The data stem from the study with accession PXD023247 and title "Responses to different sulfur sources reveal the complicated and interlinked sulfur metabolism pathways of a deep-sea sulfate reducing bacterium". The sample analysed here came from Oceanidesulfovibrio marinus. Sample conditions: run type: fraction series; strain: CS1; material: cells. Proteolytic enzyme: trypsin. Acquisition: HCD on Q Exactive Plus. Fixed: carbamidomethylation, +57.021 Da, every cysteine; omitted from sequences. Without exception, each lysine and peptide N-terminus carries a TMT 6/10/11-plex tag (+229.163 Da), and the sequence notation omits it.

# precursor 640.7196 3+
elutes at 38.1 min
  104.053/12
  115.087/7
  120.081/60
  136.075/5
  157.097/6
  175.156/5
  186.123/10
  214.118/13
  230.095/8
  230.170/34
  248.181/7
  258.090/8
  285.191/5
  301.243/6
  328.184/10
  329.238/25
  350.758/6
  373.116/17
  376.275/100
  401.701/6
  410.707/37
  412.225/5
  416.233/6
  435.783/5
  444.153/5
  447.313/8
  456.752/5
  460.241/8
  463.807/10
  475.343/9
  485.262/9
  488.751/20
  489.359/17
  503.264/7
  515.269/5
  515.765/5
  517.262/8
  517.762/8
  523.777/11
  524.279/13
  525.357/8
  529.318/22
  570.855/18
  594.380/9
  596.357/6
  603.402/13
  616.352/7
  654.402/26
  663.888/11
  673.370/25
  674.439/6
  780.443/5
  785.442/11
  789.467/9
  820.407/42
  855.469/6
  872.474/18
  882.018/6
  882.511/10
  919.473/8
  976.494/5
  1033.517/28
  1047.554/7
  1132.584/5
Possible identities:
1) KLPEVDADFAK, 99%
Modifications: only the fixed ones; Elemental formula: C80[13C]12H149N16[15N]3O24; Calculated monoisotopic mass: 1919.1336 Da; Mass error: +1.7 ppm; Backbone bonds with an ion: 6 of 10; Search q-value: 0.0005; From protein: Trigger factor (tig, A0A6P1ZGE1); Residues the ladder does not order: K1-L2, P3-E4, V5-D6, A7-D8
Labelled peaks: 376.275 is y_1 | 120.081 is imm(F) | 230.170 is intact tag | 570.855 is b_6++ | 663.888 is b_8++ | 463.807 is b_4++ | 594.380 is y_3 | 447.313 is y_2 | 350.758 is b_2++ | 780.443 is y_5
Probably co-isolated: VPVEMSPCDANIK [z=3] - 489.359 is y_2 | 525.357 is b_3 | 603.402 is y_3 | 654.402 is b_4 | 674.439 is y_4 | 785.442 is b_5 | 789.467 is y_5 | 872.474 is b_6